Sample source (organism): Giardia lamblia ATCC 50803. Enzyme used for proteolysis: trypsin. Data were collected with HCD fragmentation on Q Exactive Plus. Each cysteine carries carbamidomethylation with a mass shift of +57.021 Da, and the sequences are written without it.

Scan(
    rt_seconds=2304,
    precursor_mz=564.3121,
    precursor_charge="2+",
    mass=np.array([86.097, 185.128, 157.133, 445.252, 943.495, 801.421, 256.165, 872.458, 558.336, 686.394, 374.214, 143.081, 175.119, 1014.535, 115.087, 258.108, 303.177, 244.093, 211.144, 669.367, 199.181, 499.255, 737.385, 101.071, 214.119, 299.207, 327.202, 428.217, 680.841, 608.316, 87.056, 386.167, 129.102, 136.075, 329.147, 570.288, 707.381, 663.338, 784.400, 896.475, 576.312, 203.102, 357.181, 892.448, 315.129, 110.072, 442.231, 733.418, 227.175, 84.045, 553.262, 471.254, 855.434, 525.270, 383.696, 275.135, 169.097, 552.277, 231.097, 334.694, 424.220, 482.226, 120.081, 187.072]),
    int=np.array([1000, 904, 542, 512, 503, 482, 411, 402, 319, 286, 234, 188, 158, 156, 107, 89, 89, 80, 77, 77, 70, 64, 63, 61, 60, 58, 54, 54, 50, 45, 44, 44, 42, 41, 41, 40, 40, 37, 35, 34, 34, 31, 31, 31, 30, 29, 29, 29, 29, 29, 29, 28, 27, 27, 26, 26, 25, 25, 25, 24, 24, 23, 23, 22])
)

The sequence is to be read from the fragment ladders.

Precursor m/z 564.3121, charge 2+, neutral mass 1126.610 Da.

y series, read from the C-terminus, beginning at water plus a proton (19.018):
y1 175.119: +156.101 = R
y2 303.177: +128.058 = Q
y3 374.214: +71.037 = A
y4 445.252: +71.038 = A
y5 558.336: +113.084 = L/I
y6 686.394: +128.058 = Q
y7 801.421: +115.027 = D
y8 872.458: +71.037 = A
y9 943.495: +71.037 = A
y10 1014.535: +71.040 = A
The last y ion falls 113.08 short of MH+, which corresponds to L/I

The b ions, taken from the N-terminus, build up from a proton (1.007):
b2 185.128: +184.121 = a mass that would fit A + L/I
b3 256.165: +71.037 = A
b4 327.202: +71.037 = A
b5 442.231: +115.029 = D
b6 570.288: +128.057 = Q

The match is the peptide LAAADQLAAQR. Its calculated mass is 1126.609 Da. The masses do not tell L from I, so that choice is not read from the ladders.

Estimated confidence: firm, 99%
Marked peaks: Imm-Q-NH3 = 84.045; Imm-L/I = 86.097; Imm-Q = 101.071; internal-AA-CO = 115.087; internal-AA = 143.081; a2 = 157.133; y1 = 175.119; b2 = 185.128; internal-AD = 187.072; internal-AAA = 214.119; internal-DQ = 244.093; b3 = 256.165; internal-AAD = 258.108; a4 = 299.207; y2 = 303.177; internal-ADQ = 315.129; b4 = 327.202; internal-AAAD = 329.147; y3 = 374.214; internal-AADQ = 386.167; b5-H2O = 424.220; b5 = 442.231; y4 = 445.252; y10-NH3^2 = 499.255; b6-H2O = 552.277; b6-NH3 = 553.262; y5 = 558.336; b6 = 570.288; y6-NH3 = 669.367; y6 = 686.394; b8-NH3 = 737.385; y7-NH3 = 784.400; y7 = 801.421; y8-NH3 = 855.434; y8 = 872.458; y9 = 943.495; y10 = 1014.535